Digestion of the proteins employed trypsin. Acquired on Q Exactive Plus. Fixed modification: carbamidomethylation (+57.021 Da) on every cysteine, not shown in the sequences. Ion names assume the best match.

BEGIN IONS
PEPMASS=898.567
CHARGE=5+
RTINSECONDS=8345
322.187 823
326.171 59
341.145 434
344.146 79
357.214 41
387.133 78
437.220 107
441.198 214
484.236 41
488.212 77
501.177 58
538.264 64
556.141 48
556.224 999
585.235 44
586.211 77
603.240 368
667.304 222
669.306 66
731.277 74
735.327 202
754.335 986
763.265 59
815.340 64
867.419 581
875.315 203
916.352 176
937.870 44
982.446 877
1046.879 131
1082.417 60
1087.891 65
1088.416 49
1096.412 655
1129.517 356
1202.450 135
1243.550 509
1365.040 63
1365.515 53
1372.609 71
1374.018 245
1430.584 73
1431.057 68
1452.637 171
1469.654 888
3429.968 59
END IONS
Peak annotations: y(2) = 322.187; int(PDI) = 326.171; int(PEN) = 341.145; int(DID) = 344.146; int(CPE) = 387.133; int(PDID) = 441.198; int(PENF) = 488.212; int(CPEN) = 501.177; y(4) = 538.264; int(PDIDD) = 556.224; int(PENFD) = 603.240; y(5) = 667.304; int(PDIDDI) = 669.306; b(20)+++ = 731.277; y(12)++ = 735.327; y(6) = 754.335; y(13)++ = 815.340; y(7) = 867.419; b(9) = 875.315; b(25)+++ = 916.352; y(8) = 982.446; b(19)++ = 1046.879; b(20)-NH3++ = 1087.891; b(20)++ = 1096.412; y(9) = 1129.517; b(22)++ = 1202.450; y(10) = 1243.550; b(25)-NH3++ = 1365.515; y(11) = 1372.609; b(25)++ = 1374.018; y(12)-NH3 = 1452.637; y(12) = 1469.654
Leading candidate: DSDGDGRGDACKDDFDHDNVPDIDDICPENFDISETDFR, 0.90
PTMs: only the fixed ones
Molecular formula: C183H266N52O77S2
Explained intensity: 92%
Residues the ladder does not order: D1-D9, A10-N19, P21-D22, I23-D25, T36-D37, F38-R39